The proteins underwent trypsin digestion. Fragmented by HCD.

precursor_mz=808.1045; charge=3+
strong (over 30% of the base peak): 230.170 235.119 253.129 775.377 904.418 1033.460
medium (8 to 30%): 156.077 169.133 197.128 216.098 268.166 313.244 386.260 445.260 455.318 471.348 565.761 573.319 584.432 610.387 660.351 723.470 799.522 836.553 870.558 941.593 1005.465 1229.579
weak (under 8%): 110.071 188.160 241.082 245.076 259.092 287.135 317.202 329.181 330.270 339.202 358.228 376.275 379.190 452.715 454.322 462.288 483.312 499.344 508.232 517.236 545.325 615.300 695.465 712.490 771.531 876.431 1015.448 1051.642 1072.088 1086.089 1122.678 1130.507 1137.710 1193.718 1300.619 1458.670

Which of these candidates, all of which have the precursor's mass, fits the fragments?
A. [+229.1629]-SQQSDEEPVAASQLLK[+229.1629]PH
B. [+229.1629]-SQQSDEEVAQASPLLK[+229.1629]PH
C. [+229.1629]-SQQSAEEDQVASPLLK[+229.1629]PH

Answer: A
Compare the matched b and y ions: 18 for A, 12 for B and 9 for C.

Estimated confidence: 99%
Labelled peaks: Imm-H at 110.071, y1 at 156.077, PV-CO internal at 169.133, PV internal at 197.128, QS internal at 216.098, tag ion at 230.170, y2-H2O at 235.119, EE-H2O internal at 241.082, DE internal at 245.076, y2 at 253.129, EE internal at 259.092, PVA internal at 268.166, ASQ internal at 287.135, b1 at 317.202, SQL internal at 329.181, PVAA internal at 339.202, b2 at 445.260, K[+229.1629]P internal at 455.318, LK[+229.1629] internal at 471.348, a3 at 545.325, b3 at 573.319, LLK[+229.1629] internal at 584.432, y3 at 610.387, b4 at 660.351, QLLK[+229.1629] internal at 712.490, y4 at 723.470, b5 at 775.377, y5 at 836.553, b6 at 904.418, a7 at 1005.465, b7-H2O at 1015.448, b7 at 1033.460, y7 at 1051.642, y8 at 1122.678, b8 at 1130.507, y9 at 1193.718, b9 at 1229.579, b10 at 1300.619